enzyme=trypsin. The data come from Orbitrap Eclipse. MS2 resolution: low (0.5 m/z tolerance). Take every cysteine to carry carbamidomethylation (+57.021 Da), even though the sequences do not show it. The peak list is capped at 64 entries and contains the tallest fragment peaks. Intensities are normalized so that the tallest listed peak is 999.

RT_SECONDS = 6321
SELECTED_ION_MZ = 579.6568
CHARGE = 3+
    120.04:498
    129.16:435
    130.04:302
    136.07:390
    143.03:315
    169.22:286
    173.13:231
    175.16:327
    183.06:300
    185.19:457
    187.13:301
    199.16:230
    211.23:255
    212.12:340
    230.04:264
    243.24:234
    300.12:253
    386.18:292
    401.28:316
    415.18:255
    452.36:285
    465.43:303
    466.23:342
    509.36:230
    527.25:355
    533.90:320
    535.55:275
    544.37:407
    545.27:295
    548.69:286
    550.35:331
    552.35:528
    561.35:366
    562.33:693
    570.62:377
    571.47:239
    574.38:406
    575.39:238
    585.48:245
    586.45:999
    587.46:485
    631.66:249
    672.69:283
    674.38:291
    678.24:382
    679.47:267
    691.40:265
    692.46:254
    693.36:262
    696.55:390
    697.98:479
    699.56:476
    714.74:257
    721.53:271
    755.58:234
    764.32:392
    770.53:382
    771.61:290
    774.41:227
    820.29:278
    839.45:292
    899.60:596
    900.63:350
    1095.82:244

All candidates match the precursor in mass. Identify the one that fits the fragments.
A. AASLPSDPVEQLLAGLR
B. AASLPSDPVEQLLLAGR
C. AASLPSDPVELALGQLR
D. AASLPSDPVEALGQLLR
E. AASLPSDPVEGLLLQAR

Candidate D: AASLPSDPVEALGQLLR. Looking at matched b and y ions, we get 11 for A, 10 for B, 11 for C, 13 for D and 11 for E.

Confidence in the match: firm, 99%
Fragment matches:
b2: 143.03
y1: 175.16
b3-H2O: 212.12
b3: 230.04
y3: 401.28
b6-H2O: 509.36
b6: 527.25
y10++: 548.69
y5: 586.45
y5 isotope: 587.46
y13++: 697.98
y6: 699.56
y7: 770.53
y8: 899.60
y8 isotope: 900.63
y10: 1095.82